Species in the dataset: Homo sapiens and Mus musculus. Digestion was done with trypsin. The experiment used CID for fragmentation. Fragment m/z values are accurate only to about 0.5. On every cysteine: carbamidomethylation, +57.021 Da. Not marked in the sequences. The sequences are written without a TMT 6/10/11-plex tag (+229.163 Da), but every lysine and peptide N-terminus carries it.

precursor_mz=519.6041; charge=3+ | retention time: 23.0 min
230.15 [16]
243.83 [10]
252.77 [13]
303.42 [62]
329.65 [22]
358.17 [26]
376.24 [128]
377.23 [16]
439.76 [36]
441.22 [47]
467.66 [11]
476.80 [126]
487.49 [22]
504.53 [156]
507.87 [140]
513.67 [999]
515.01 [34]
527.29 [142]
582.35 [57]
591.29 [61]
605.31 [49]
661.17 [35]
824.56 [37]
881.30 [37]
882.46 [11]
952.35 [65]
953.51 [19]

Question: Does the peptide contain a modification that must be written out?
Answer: None.

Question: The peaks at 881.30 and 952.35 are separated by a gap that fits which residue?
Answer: The spacing of 71.05 matches alanine (A), whose residue mass is 71.04.

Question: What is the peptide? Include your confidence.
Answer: GDSGDYGATQK (0.99)

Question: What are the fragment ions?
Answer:
y3++ 303.42
y1 376.24
y1 isotope 377.23
y6-H2O++ 439.76
b7++ 441.22
b8++ 476.80
parent-H2O+++ 513.67
b9++ 527.29
b10-H2O++ 582.35
b10++ 591.29
y3 605.31
b5 661.17
b7 881.30
b7 isotope 882.46
b8 952.35
b8 isotope 953.51